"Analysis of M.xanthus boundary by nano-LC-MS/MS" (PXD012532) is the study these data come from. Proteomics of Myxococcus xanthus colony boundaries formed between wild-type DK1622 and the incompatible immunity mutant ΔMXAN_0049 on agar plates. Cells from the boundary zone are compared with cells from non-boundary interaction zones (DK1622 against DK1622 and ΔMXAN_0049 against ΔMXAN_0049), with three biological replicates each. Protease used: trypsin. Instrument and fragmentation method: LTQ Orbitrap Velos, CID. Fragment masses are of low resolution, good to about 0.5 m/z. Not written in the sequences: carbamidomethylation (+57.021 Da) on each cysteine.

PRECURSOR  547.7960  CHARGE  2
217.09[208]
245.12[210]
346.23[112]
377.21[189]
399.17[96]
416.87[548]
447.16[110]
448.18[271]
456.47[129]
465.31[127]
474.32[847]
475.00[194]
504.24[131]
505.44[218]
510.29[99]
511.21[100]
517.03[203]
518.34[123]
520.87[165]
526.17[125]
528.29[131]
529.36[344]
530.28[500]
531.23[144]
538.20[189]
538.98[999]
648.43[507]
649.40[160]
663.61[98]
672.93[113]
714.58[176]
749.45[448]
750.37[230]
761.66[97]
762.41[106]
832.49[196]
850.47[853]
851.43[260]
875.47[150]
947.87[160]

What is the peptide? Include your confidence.
FPTTVTATTR (firm, 99%)

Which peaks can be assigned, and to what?
377.21 -> y3; 448.18 -> y4; 648.43 -> y6; 749.45 -> y7; 850.47 -> y8; 474.32 -> y9 2+; 245.12 -> b2; 346.23 -> b3; 447.16 -> b4; 832.49 -> y8-H2O; 416.87 -> y8-H2O 2+; 528.29 -> b5-H2O; 217.09 -> a2; 518.34 -> a5; 538.98 -> p-H2O 2+; 649.40 -> y6 iso1; 750.37 -> y7 iso1; 851.43 -> y8 iso1

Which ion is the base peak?
The ion at m/z 538.98 is p-H2O 2+, corresponding to the whole peptide after loss of water.

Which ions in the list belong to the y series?
y3, y4, y6, y7, y8 and y9.

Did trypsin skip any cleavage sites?
It has none.